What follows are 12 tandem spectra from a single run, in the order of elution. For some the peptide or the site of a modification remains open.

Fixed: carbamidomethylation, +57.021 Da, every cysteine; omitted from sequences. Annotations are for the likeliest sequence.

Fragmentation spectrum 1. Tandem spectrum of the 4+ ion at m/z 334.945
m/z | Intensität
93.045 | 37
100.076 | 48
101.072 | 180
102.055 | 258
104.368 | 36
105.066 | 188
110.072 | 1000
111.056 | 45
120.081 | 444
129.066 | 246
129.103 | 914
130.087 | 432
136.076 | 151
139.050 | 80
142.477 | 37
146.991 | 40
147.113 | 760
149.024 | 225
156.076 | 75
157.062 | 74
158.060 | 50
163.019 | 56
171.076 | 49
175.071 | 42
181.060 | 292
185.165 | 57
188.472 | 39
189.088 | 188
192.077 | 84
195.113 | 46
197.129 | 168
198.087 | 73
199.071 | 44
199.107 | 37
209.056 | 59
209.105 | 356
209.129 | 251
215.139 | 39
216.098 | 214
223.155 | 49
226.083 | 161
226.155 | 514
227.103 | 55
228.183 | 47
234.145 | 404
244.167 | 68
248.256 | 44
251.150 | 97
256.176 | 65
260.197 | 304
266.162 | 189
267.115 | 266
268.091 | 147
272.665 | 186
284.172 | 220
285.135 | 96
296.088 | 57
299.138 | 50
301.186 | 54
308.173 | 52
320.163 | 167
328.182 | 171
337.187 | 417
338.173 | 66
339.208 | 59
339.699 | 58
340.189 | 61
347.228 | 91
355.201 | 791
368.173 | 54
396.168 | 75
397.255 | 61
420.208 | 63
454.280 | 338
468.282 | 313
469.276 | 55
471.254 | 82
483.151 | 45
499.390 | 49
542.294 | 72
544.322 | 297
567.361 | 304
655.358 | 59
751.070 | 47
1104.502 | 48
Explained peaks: imm. Q 101.072; imm. E 102.055; b2-NH3 2+ 105.066; imm. H 110.072; y1-H2O 129.103; y1-NH3 130.087; y1 147.113; b2-NH3 209.129; b2 226.155; y2-H2O 266.162; y2 284.172; internal VAH 308.173; b3-H2O 337.187; b3-NH3 338.173; y6-NH3 2+ 339.699; internal PEL 340.189; b3 355.201; y4 454.280; b4 468.282; y5 567.361
Suggested sequence: KPELSSQLVAHK
Match probability: 99%
Could also be: none close
Mods: none
Intensity explained: 51%

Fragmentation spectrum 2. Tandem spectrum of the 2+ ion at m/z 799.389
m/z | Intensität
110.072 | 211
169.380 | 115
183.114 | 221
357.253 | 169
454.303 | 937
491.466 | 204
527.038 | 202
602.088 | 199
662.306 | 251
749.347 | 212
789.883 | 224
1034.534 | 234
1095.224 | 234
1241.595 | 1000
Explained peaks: y3 357.253; y4 454.303; y12 1241.595
Suggested sequence: EVQPDSNDSATPPIK
Match probability: 60%
Could also be: none close

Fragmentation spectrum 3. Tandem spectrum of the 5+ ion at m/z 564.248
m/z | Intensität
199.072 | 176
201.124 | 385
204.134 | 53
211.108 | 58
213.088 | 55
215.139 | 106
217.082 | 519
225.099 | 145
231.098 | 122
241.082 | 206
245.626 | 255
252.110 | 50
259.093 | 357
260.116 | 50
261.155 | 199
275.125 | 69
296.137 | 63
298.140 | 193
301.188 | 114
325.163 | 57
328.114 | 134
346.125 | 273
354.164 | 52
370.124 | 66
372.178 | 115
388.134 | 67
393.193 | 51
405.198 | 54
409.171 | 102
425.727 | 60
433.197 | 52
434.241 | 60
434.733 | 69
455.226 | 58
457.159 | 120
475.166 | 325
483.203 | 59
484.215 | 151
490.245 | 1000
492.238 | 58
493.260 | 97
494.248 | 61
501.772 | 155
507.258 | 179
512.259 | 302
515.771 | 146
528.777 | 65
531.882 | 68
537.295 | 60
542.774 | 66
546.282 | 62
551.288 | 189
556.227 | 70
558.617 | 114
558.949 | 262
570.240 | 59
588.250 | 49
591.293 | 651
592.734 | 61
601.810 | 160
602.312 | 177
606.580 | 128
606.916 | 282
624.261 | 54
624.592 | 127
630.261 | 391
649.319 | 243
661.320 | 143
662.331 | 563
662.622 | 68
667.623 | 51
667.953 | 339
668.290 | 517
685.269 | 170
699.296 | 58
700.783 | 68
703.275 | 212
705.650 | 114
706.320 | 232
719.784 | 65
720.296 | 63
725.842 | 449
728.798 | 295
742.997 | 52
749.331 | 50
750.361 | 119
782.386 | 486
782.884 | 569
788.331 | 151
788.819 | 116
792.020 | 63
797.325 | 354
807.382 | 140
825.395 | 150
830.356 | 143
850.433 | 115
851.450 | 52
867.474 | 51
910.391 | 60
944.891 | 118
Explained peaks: a2 201.124; y2 204.134; b2-H2O 211.108; internal HGG 252.110; y3 261.155; internal ASH 296.137; b3-H2O 298.140; y7 2+ 325.163; internal SEE-H2O 328.114; internal SEE 346.125; internal EEI-H2O 354.164; internal EEE-H2O 370.124; internal EEI 372.178; internal EEE 388.134; internal ASHH 433.197; internal SEEE 475.166; y6 512.259; y17 3+ 531.882; b5-H2O 556.227; y19 3+ 606.580; y20 3+ 630.261; y7 649.319; y21 3+ 667.953; y21 3+ isotope 668.290; y15 2+ 685.269; b6 703.275; y22 3+ 705.650; y16-H2O 2+ 719.784; y16 2+ 728.798; b23 3+ 788.331; y17-NH3 2+ 788.819; y17 2+ 797.325; y20 2+ 944.891
Suggested sequence: EVSEEEILASHHSGGTGCCGAHGGHGGK
Match probability: 90%
Could also be: none close
Mods: only the fixed ones
Intensity explained: 35%

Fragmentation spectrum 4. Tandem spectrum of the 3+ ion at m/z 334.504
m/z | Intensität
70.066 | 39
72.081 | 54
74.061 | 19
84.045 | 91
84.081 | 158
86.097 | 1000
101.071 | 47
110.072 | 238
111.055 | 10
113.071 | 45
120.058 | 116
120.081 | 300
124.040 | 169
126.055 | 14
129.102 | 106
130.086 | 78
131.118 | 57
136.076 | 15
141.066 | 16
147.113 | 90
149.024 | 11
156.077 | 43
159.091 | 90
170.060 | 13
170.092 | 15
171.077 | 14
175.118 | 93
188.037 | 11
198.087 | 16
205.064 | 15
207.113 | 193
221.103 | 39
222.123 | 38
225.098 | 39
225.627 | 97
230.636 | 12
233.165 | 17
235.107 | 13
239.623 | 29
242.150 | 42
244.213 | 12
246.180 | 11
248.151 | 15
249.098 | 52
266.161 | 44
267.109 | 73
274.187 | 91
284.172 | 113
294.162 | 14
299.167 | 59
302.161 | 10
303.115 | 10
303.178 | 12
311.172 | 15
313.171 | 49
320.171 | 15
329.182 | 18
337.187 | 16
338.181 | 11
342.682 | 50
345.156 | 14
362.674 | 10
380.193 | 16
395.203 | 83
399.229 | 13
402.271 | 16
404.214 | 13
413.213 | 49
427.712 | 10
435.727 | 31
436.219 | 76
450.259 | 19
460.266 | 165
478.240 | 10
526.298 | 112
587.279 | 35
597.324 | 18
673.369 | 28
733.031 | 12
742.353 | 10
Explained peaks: imm. V 72.081; imm. L/I 86.097; imm. H 110.072; b2-CH4SO 141.066; imm. W 159.091; y1 175.118; b2 205.064; y3-NH3 2+ 222.123; y3 2+ 230.636; y2 274.187; y4 2+ 299.167; parent-CH4SO 3+ 313.171; internal LSH-H2O 320.171; internal LSH 338.181; y5 2+ 342.682; y3 460.266; b5-CH4SO 478.240; y4 597.324
Suggested sequence: GM[Oxidation]LSHWVR
Match probability: 99%
Could also be: none close
Mods: oxidation on M2
Intensity explained: 41%

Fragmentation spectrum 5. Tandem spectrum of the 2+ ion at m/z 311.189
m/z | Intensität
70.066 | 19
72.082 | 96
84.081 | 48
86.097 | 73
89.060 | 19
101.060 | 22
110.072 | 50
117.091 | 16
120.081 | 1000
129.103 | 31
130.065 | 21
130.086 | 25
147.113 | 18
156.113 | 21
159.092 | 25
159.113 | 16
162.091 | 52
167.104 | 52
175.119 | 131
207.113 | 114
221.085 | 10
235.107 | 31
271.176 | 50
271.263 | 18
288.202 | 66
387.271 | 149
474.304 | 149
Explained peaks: -
Suggested sequence: no reliable match

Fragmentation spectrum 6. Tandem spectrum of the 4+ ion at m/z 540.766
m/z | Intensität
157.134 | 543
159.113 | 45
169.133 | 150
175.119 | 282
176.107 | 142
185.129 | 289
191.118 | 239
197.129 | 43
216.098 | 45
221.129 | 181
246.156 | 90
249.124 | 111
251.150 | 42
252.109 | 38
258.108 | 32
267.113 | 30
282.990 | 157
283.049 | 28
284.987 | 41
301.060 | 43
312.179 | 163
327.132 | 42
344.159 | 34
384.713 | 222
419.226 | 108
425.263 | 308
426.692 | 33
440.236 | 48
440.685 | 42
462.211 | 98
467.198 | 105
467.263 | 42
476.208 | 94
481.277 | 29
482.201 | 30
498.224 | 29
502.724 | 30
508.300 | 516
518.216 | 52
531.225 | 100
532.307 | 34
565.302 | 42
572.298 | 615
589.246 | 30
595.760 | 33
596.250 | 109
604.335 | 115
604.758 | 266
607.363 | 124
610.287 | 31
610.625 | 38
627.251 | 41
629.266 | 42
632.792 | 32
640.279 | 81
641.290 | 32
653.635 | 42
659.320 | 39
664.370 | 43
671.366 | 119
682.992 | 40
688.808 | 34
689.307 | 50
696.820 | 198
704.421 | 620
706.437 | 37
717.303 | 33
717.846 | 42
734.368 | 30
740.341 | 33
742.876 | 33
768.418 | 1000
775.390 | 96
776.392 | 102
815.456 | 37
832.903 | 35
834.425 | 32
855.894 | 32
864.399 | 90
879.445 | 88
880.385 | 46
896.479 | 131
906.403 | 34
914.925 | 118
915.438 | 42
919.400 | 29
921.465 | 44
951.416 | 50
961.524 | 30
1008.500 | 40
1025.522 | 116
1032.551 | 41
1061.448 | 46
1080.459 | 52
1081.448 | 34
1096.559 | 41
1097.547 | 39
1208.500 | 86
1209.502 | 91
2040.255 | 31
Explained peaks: a2 157.134; internal PV-CO 169.133; y1 175.119; b2 185.129; internal PV 197.129; internal TN 216.098; internal FT-CO 221.129; internal FT 249.124; internal IH 251.150; internal HN 252.109; internal EQ 258.108; y2 312.179; y6 2+ 384.713; y3 425.263; internal TNEH 482.201; y4-CH4SO 508.300; y4 572.298; y15 3+ 610.287; y15 3+ isotope 610.625; b11 2+ 632.792; y5 671.366; y17 3+ 682.992; b12 2+ 696.820; y6-CH4SO 704.421; y6 768.418; y14-NH3 2+ 855.894; y14 2+ 864.399; y7-NH3 879.445; y7 896.479; y15 2+ 914.925; y8-CH4SO 961.524; y8-NH3 1008.500; y8 1025.522; y9 1096.559
Suggested sequence: LAFTNEHNHAEQPVM[Oxidation]IHR
Match probability: 99%
Could also be: none close
Mods: oxidation on M15
Intensity explained: 61%

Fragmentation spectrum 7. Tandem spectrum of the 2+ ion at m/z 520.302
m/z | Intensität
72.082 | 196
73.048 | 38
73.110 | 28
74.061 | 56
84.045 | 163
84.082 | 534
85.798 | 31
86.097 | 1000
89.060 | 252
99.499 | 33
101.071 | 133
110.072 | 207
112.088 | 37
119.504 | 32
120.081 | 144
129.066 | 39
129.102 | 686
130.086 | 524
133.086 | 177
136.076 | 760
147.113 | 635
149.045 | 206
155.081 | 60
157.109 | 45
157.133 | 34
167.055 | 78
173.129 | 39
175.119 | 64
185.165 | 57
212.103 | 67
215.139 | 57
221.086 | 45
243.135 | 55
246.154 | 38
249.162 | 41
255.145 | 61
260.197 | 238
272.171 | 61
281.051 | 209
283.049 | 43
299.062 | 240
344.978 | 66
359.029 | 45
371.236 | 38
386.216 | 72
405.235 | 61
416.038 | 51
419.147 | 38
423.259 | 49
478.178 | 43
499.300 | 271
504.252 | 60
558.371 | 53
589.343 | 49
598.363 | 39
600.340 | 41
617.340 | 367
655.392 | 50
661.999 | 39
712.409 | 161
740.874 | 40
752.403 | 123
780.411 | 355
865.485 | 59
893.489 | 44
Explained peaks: imm. K-NH3 84.082; imm. L/I 86.097; imm. R-NH3 112.088; y1-H2O 129.102; y1-NH3 130.086; imm. Y 136.076; y1 147.113; y2 260.197; y3 423.259; b4 504.252; a5 589.343; b5 617.340; b6 780.411; y7-H2O 865.485; b7 893.489
Suggested sequence: RPYSIYLK
Match probability: 65%
Could also be: none close

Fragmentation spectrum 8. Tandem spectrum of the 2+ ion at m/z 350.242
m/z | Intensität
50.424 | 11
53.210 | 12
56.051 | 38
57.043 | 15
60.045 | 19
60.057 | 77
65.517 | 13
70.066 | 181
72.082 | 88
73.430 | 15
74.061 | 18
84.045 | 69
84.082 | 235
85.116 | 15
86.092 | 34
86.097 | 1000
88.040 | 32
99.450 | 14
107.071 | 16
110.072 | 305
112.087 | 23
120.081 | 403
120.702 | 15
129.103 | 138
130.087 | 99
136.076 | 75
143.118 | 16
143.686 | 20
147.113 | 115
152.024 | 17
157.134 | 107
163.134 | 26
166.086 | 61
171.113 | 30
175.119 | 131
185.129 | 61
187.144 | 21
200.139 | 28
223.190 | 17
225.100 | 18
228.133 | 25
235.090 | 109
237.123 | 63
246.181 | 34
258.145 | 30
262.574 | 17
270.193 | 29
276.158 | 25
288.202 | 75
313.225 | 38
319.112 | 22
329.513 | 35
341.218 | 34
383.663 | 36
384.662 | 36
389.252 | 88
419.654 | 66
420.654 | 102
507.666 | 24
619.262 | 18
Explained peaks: imm. V 72.082; imm. K-NH3 84.082; imm. L/I 86.097; y1-H2O 129.103; y1-NH3 130.087; a2 143.118; y1 147.113; b2 171.113; a3 200.139; b3 228.133; y2 246.181; a4 313.225; b4 341.218
Suggested sequence: LGGLLVK
Match probability: 45%
Could also be: none close

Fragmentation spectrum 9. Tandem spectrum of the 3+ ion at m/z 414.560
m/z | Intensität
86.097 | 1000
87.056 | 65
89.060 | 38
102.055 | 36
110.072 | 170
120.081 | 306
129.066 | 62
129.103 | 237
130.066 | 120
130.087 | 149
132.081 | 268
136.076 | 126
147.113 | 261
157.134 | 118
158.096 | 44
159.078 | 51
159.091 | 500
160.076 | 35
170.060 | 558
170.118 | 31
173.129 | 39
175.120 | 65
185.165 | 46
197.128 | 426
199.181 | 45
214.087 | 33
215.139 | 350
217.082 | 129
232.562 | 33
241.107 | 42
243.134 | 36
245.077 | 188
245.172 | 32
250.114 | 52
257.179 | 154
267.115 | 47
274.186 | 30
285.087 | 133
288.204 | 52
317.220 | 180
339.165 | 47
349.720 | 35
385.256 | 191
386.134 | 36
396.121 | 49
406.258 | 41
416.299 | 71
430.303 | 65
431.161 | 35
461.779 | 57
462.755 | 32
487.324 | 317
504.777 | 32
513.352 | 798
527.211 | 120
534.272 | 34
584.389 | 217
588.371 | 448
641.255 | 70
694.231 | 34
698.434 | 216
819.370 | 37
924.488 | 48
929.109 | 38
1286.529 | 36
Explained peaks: -
Suggested sequence: unassigned

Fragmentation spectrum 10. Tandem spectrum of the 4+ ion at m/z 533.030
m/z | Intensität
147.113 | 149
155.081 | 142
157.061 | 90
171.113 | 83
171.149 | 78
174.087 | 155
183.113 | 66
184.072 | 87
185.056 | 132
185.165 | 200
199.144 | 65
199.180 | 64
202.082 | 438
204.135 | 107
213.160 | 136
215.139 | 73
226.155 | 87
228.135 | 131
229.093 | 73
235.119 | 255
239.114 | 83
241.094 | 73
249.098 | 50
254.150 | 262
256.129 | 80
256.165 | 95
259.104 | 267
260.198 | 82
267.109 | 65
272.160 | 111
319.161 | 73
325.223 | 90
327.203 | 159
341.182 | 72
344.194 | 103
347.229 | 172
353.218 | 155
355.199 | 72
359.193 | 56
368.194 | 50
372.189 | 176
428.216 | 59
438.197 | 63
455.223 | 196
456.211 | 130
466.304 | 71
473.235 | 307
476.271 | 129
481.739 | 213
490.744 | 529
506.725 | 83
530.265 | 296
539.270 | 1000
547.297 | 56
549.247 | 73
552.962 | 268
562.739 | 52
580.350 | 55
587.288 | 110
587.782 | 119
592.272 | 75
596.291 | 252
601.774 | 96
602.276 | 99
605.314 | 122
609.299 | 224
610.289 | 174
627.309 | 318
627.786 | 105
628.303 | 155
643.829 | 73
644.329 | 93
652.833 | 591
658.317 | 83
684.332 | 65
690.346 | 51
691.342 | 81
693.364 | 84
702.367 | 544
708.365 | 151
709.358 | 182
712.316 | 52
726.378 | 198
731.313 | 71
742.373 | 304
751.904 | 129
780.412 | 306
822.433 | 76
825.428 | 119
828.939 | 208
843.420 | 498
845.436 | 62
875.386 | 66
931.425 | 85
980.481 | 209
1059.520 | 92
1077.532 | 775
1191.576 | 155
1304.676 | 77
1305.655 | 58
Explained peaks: y1 147.113; internal PG 155.081; internal GI 171.113; internal VV-CO 171.149; a2 174.087; b2-H2O 184.072; b2-NH3 185.056; internal VL-CO 185.165; internal VV 199.144; b2 202.082; internal VL 213.160; internal IT 215.139; internal LN 228.135; internal PH 235.119; internal HT 239.114; b3-H2O 241.094; internal HE-H2O 249.098; internal PGV 254.150; internal TPG 256.129; internal GVV 256.165; b3 259.104; y2 260.198; internal HE 267.109; internal GIT 272.160; internal VLN 327.203; a4 344.194; y3 347.229; internal PGVV 353.218; internal TPGV 355.199; internal SGIT 359.193; b4 372.189; b5-H2O 455.223; b5-NH3 456.211; internal PGVVL 466.304; b5 473.235; y4 476.271; y8-H2O 2+ 481.739; y8 2+ 490.744; y9-H2O 2+ 530.265; y9 2+ 539.270; y15 3+ 552.962; y10-H2O 2+ 587.288; y10-NH3 2+ 587.782; y10 2+ 596.291; y5 605.314; b7-H2O 609.299; b7 627.309; y11-H2O 2+ 643.829; y11-H2O 2+ isotope 644.329; y11 2+ 652.833; y12-H2O 2+ 693.364; y12 2+ 702.367; b8-H2O 708.365; b8-NH3 709.358; b8 726.378; internal PHTHEE 731.313; y6 742.373; y13 2+ 751.904; y14 2+ 780.412; y15 2+ 828.939; y7 843.420; y8 980.481; y9-H2O 1059.520; y9 1077.532; y10 1191.576
Suggested sequence: NSGITPGVVLNPHTHEESIK
Match probability: 50%
Could also be: NSGITPGVVLNPHTHEESLK, probability 50%

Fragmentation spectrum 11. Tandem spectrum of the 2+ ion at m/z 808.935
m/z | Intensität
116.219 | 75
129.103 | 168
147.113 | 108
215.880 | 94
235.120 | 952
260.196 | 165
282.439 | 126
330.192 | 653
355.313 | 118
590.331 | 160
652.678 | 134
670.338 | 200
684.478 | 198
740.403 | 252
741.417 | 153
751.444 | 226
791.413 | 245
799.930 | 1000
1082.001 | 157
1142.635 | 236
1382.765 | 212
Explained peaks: y1-H2O 129.103; y1 147.113; b2 235.120; y2 260.196; b3-H2O 330.192; b5 590.331; b12-H2O 2+ 670.338; y13 2+ 740.403; y7 791.413; parent-H2O 2+ 799.930; y12 1382.765
Suggested sequence: HPLLEHVSMQNALK
Match probability: 90%
Could also be: none close
Mods: none
Intensity explained: 73%

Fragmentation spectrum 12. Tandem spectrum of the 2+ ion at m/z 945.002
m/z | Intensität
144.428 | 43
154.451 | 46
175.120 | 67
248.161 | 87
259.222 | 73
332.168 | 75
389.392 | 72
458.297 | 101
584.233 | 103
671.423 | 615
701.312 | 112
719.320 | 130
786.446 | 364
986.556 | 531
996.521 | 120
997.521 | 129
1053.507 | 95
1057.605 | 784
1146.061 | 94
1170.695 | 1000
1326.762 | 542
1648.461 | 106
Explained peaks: y2 248.161; y4 458.297; y6 671.423; b8-H2O 701.312; b8 719.320; y7 786.446; y9 986.556; y10 1057.605; y11 1170.695; y13 1326.762
Suggested sequence: TTDSSAGVLATVDGRPITK
Match probability: 90%
Could also be: none close
Mods: none
Intensity explained: 81%

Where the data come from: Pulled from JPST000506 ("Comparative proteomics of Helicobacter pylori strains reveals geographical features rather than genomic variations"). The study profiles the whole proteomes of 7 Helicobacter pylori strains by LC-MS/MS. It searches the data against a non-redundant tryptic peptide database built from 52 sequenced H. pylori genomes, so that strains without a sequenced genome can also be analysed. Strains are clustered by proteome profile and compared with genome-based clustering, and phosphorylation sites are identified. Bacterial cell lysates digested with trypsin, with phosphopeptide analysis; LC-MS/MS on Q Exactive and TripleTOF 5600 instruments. Sample details: organism: Helicobacter pylori. Proteolytic enzyme: trypsin.